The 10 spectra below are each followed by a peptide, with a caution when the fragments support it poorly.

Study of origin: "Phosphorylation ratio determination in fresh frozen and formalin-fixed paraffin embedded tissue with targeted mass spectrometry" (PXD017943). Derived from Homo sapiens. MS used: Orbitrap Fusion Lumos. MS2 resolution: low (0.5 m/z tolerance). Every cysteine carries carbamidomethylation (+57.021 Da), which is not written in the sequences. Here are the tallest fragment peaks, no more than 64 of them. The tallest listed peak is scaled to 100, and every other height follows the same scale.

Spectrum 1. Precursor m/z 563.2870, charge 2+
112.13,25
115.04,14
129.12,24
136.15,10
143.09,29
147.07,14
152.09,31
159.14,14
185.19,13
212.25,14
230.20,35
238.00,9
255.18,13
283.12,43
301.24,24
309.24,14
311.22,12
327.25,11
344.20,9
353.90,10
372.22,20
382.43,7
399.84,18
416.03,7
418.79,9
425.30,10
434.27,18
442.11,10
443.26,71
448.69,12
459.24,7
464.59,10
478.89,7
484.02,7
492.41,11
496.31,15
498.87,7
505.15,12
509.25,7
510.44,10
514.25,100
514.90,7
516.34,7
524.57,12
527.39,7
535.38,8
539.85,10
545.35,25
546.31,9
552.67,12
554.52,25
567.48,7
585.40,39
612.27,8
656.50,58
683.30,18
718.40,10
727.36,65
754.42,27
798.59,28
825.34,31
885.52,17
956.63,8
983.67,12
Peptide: AASAAAAGS(ph)LKK
Reliability: 98%
Annotation: y1 = 147.07, y5 = 612.27, y6 = 683.30, y7 = 754.42, y8 = 825.34, y10^2+ = 492.41, b2 = 143.09, b3 = 230.20, b4 = 301.24, b5 = 372.22, b6 = 443.26, y1-18 = 129.12, y6-98 = 585.40, y7-98 = 656.50, y8-98 = 727.36, y9-98 = 798.59, y9-98^2+ = 399.84, y10-98 = 885.52, y11-98 = 956.63, y11-98^2+ = 478.89, b4-18 = 283.12, b6-18 = 425.30, b7-18 = 496.31, a2 = 115.04, a5 = 344.20, prec-18^2+ = 554.52

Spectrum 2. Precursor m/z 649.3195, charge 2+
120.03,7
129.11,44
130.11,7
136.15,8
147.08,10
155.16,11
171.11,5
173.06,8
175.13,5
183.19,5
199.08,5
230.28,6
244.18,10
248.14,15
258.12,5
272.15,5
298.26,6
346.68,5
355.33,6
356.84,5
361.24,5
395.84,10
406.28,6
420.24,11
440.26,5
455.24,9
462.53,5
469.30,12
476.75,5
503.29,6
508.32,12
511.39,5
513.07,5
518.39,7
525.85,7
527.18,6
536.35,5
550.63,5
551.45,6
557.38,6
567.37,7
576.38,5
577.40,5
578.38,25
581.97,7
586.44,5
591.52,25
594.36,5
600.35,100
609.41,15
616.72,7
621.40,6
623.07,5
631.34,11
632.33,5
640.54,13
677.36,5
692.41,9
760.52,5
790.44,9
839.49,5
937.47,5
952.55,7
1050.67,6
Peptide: RT(ph)SIHDFLTK
Reliability: 85%
Competing matches: RTS(ph)IHDFLTK, probability 10%
The peaks do not settle the modification site.
Annotation (first sequence): y1 = 147.08, y2 = 248.14, y3 = 361.24, y4 = 508.32, y6 = 760.52, b6 = 790.44, b6^2+ = 395.84, b7 = 937.47, b7^2+ = 469.30, b4-98 = 440.26, b6-98 = 692.41, b7-98 = 839.49, b7-98^2+ = 420.24, b8-98 = 952.55, a1 = 129.11, prec-98^2+ = 600.35, prec-18^2+ = 640.54, immonium F = 120.03

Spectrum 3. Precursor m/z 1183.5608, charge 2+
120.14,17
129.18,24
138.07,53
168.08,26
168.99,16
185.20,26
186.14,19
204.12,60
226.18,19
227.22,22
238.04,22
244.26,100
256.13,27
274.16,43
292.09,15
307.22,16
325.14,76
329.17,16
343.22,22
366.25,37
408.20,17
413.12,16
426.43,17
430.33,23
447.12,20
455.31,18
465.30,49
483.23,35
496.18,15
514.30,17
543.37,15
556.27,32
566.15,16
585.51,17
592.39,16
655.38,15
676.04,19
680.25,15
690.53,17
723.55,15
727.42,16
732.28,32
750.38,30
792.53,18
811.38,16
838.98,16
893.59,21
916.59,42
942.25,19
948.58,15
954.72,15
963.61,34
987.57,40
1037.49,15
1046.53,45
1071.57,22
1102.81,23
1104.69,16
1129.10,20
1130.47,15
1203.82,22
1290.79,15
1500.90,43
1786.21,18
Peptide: SAPS(ph)SAPSTPLSTDAPEFLSVPK
Reliability: 70%
Competing matches: SAPSS(ph)APSTPLSTDAPEFLSVPK, probability 20%; S(ph)APSSAPSTPLSTDAPEFLSVPK, probability 5%
The peaks do not settle the modification site.
Annotation (first sequence): y2 = 244.26, y3 = 343.22, y4 = 430.33, y5 = 543.37, y6 = 690.53, y8 = 916.59, y9 = 987.57, y10 = 1102.81, y11 = 1203.82, y12 = 1290.79, y14 = 1500.90, y17 = 1786.21, y17^2+ = 893.59, y21^2+ = 1104.69, b3 = 256.13, b10 = 963.61, y1-18 = 129.18, y2-18 = 226.18, y2-17 = 227.22, y15-18^2+ = 792.53, b3-18 = 238.04, b4-98 = 325.14, b6-98 = 483.23, immonium F = 120.14

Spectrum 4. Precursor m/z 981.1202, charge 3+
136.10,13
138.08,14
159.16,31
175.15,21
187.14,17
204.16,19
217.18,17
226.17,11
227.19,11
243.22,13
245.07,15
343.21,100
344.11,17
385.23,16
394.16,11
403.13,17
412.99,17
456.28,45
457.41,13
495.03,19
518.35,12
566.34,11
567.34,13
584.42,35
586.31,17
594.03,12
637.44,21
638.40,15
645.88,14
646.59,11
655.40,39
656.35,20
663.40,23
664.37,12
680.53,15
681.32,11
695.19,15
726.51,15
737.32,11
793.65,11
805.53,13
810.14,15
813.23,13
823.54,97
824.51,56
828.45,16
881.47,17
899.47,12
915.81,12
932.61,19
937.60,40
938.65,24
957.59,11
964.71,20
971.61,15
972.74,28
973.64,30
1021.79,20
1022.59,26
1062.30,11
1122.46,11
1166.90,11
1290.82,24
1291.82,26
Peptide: SVTDYDFAPFLNNS(ph)PQQNPAAQIPAR
Reliability: 99%
Annotation: y1 = 175.15, y3 = 343.21, y4 = 456.28, y5 = 584.42, y6 = 655.40, y7 = 726.51, y8 = 823.54, y9 = 937.60, y12 = 1290.82, y12^2+ = 645.88, y17^2+ = 973.64, b2 = 187.14, b4 = 403.13, b7 = 828.45, b8 = 899.47, y5-17 = 567.34, y6-18 = 637.44, y8-18 = 805.53, y13-98^2+ = 680.53, b4-18 = 385.23, b8-18 = 881.47, a2 = 159.16, b5 or y5-18 = 566.34, immonium Y = 136.10, y4 isotope = 457.41, y6 isotope = 656.35, y8 isotope = 824.51, y9 isotope = 938.65

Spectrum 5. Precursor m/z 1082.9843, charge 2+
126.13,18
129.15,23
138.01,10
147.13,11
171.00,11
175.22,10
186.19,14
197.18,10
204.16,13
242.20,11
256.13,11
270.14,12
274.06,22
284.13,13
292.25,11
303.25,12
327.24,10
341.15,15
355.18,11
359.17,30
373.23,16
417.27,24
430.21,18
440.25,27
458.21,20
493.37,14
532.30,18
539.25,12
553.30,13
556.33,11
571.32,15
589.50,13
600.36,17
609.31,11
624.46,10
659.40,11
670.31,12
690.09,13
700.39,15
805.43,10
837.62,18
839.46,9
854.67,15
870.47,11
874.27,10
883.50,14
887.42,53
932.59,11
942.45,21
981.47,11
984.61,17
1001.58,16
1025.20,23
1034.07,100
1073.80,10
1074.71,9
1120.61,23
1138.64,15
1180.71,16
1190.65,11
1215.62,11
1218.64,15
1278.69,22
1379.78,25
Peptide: STIGVMVTAS(ph)HNPEEDNGVK
Reliability: 60%
Competing matches: STIGVMVT(ph)ASHNPEEDNGVK, probability 40%
The peaks do not settle the modification site.
Annotation (first sequence): y1 = 147.13, y3 = 303.25, y4 = 417.27, y5 = 532.30, y8 = 887.42, y9 = 1001.58, y10 = 1138.64, y15^2+ = 854.67, y17^2+ = 932.59, b4 = 359.17, b5 = 458.21, b6 = 589.50, y1-18 = 129.15, y8-17 = 870.47, y10-18 = 1120.61, y13-98 = 1379.78, b2-18 = 171.00, b3-18 = 284.13, b4-18 = 341.15, b5-18 = 440.25, b6-18 = 571.32, b7-18 = 670.31, b12-98 = 1180.71, a3 = 274.06, a5 = 430.21, y12-98 or b12 = 1278.69, prec-98^2+ = 1034.07

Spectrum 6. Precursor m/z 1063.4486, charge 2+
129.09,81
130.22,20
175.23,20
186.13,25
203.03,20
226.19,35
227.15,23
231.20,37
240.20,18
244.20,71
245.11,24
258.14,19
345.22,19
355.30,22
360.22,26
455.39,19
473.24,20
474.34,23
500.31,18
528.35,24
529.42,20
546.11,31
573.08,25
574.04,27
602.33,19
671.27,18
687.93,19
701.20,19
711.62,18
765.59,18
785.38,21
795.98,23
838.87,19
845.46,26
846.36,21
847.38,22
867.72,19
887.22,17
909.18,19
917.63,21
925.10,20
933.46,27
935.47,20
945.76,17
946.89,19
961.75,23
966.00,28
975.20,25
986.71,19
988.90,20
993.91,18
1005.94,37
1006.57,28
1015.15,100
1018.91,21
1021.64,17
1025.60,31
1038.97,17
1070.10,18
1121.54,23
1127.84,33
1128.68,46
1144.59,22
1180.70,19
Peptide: TEENVSDGS(ph)PNAGSVEQTPK
Reliability: 70%
Competing matches: TEENVS(ph)DGSPNAGSVEQTPK, probability 25%
The peaks do not settle the modification site.
Annotation (first sequence): y2 = 244.20, y3 = 345.22, y4 = 473.24, y5 = 602.33, y8 = 845.46, y11 = 1127.84, b2 = 231.20, b3 = 360.22, b4 = 474.34, y1-18 = 129.09, y2-18 = 226.19

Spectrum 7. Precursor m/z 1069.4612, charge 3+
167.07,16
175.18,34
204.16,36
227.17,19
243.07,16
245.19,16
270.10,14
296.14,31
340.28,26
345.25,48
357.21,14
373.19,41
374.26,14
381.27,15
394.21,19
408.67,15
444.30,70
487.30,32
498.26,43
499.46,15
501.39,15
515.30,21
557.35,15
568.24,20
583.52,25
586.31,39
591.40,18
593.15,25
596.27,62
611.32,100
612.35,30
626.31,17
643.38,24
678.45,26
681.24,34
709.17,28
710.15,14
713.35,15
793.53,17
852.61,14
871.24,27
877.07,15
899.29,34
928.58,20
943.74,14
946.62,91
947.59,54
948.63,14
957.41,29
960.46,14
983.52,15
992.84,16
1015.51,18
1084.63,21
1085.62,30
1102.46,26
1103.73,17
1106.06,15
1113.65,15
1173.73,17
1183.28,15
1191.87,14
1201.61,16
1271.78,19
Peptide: SDS(ph)PEIPFQAAAGPSDGLDASS(ph)PGNSFVGLR
Reliability: 80%
Competing matches: S(ph)DSPEIPFQAAAGPSDGLDASS(ph)PGNSFVGLR, probability 20%
The peaks do not settle the modification site.
Annotation (first sequence): y1 = 175.18, y3 = 345.25, y4 = 444.30, y5 = 591.40, y5^2+ = 296.14, y6 = 678.45, y9 = 946.62, y10 = 1113.65, y10^2+ = 557.35, y19^2+ = 957.41, y20^2+ = 992.84, b5 = 596.27, b6 = 709.17, y10-98 = 1015.51, y12-98 = 1173.73, y20-98^2+ = 943.74, b5-98 = 498.26, b6-98 = 611.32, b9-98 = 983.52, a5 = 568.24, y18^2+ or y9-18 = 928.58, b5-98 isotope = 499.46, b6-98 isotope = 612.35, b6 isotope = 710.15, y9 isotope = 947.59

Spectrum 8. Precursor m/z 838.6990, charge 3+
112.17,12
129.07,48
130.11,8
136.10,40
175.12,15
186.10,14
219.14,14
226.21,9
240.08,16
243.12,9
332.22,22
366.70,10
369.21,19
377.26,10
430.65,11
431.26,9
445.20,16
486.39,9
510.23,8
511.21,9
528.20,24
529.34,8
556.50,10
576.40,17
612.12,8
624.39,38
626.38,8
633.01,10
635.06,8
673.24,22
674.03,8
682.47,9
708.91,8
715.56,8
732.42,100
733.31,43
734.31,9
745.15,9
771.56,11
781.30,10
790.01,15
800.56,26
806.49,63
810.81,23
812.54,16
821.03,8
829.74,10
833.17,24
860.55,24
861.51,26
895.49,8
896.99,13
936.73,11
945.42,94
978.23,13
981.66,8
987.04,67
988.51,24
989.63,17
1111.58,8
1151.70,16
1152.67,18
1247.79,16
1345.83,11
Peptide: DSGGKT(ph)PGDFSYAYQKPEETTR
Reliability: 95%
Annotation: y3 = 377.26, y5 = 635.06, y6 = 732.42, y6^2+ = 366.70, y7 = 860.55, y8 = 988.51, y9 = 1151.70, y9^2+ = 576.40, y10^2+ = 612.12, y13^2+ = 810.81, y16^2+ = 945.42, y20^3+ = 771.56, y21^3+ = 800.56, b5 = 445.20, b6 = 626.38, b9 = 895.49, b6-98 = 528.20, b11-18^2+ = 556.50, y1 or a2 = 175.12, b13^2+ or b8-98 = 682.47, prec-98^3+ = 806.49, immonium Y = 136.10, b6-98 isotope = 529.34, y6 isotope = 733.31, y8 isotope = 989.63

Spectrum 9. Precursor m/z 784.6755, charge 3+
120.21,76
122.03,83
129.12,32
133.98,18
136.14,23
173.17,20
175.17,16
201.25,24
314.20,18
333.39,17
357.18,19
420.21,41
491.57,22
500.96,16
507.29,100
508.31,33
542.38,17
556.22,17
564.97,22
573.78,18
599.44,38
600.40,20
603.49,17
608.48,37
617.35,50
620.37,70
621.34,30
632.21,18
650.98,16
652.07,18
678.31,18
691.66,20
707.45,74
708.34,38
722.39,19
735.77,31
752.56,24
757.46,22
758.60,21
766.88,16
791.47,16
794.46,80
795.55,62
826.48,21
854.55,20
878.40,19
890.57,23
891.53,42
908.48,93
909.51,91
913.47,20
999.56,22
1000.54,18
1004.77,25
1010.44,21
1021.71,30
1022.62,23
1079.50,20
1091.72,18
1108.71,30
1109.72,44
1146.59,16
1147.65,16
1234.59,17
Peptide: GVS(ph)GDRDENSFSLNSSISSSAR
Reliability: 95%
Annotation: y1 = 175.17, y4 = 420.21, y5 = 507.29, y6 = 620.37, y7 = 707.45, y8 = 794.46, y9 = 908.48, y10 = 1021.71, y11 = 1108.71, b9 = 1010.44, y9-18 = 890.57, b8-18 = 878.40, b10-18 = 1079.50, b11-98 = 1146.59, b11-98^2+ = 573.78, b12-98^2+ = 617.35, a2 = 129.12, immonium F = 120.21, y5 isotope = 508.31, y6 isotope = 621.34, y7 isotope = 708.34, y10 isotope = 1022.62

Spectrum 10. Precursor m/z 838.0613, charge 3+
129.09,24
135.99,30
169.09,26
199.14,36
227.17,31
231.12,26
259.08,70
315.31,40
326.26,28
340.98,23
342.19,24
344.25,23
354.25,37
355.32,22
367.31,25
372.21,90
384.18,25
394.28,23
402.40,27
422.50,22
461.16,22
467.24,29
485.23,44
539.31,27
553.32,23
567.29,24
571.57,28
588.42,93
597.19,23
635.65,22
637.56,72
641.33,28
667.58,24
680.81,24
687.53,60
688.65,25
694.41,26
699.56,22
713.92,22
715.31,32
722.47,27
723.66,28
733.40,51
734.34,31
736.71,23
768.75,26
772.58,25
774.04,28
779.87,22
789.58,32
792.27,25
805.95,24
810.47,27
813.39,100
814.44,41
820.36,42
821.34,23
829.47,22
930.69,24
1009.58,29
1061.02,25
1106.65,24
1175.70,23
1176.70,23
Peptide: EEIILTEAAAPTPS(ph)PVPSFS(ph)PAK
Reliability: 50%
Competing matches: EEIILTEAAAPTPS(ph)PVPS(ph)FSPAK, probability 25%; EEIILTEAAAPT(ph)PSPVPSFS(ph)PAK, probability 10%; EEIILTEAAAPT(ph)PSPVPS(ph)FSPAK, probability 5%
The peaks do not settle the modification site.
Annotation (first sequence): y3 = 315.31, y7 = 813.39, y9 = 1009.58, y11^2+ = 637.56, b2 = 259.08, b3 = 372.21, b4 = 485.23, b6 = 699.56, y1-18 = 129.09, y4-98 = 384.18, y7-98 = 715.31, y11-98^2+ = 588.42, b4-18 = 467.24, b7-18 = 810.47, a2 = 231.12, a3 = 344.25, y13-98^2+ or y12^2+ = 687.53, y7 isotope = 814.44